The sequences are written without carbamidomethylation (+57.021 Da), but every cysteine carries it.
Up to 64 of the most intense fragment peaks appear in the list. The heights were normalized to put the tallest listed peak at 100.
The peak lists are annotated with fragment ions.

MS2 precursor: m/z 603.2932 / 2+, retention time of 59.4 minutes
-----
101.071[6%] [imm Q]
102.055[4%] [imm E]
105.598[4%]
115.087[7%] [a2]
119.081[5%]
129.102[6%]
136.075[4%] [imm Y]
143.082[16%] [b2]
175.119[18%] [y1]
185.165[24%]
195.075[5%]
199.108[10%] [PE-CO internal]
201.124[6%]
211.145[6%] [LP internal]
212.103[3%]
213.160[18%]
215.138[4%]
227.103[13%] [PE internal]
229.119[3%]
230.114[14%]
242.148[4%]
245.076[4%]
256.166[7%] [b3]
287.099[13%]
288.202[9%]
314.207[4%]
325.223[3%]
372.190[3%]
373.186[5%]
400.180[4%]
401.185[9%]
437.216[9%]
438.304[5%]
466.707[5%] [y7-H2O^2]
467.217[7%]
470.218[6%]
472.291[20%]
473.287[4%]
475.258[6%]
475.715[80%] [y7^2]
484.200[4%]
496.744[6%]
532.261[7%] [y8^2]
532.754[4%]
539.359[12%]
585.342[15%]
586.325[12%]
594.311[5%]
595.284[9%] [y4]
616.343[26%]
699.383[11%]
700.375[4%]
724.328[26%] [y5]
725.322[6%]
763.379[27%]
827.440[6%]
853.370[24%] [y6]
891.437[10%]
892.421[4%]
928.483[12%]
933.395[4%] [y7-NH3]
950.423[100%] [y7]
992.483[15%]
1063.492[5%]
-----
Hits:
* AALPEEQYER | firm, 99%
Formula: C52H80N14O19; Calculated monoisotopic mass: 1204.5724 Da; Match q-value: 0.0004; Protein: Peroxisomal biogenesis factor 19 (LOC107049500, A0A8V1AKK0); Precursor neutral mass: 1204.572 Da

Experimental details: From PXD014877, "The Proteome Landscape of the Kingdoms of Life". Proteins were cut into peptides with trypsin. The instrument in this experiment was Q Exactive; ions were fragmented by HCD.